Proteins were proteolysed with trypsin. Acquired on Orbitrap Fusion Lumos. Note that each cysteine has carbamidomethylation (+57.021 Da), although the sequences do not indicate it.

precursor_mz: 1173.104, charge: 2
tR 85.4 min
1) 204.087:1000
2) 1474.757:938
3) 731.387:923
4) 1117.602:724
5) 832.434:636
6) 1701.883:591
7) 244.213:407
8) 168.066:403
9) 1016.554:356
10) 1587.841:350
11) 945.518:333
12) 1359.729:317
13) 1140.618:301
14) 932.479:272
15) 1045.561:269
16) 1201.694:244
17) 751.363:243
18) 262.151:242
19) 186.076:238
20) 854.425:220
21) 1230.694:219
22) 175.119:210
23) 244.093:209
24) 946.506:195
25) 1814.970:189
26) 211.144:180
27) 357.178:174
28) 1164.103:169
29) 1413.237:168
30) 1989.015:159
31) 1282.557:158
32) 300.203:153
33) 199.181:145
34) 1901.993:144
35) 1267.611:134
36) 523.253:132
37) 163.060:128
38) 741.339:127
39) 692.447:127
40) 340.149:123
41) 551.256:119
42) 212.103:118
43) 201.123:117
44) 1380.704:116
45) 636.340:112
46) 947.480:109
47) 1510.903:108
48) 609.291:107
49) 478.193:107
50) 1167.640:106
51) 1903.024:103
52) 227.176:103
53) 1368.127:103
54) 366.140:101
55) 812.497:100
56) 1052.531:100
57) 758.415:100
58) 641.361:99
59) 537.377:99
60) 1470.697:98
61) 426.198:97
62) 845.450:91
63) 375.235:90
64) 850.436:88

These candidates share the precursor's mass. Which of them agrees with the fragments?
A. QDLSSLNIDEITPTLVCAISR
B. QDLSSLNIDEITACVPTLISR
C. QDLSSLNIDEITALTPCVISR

Which one? C, QDLSSLNIDEITALTPCVISR. Totals of matched b and y ions: 15 for A, 16 for B and 18 for C.

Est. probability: 99%
Annotation:
1474.757,y13
731.387,y6
1117.602,y10
832.434,y7
1701.883,y15
1016.554,y9
1587.841,y14
945.518,y8
1359.729,y12
262.151,y2
854.425,b8-NH3
1230.694,y11
175.119,y1
244.093,b2
1814.970,y16
357.178,b3
1164.103,parent-H2O^2
1989.015,y18
1901.993,y17
741.339,b7-NH3
340.149,b3-NH3
201.123,int(LS)
426.198,b4-H2O
375.235,y3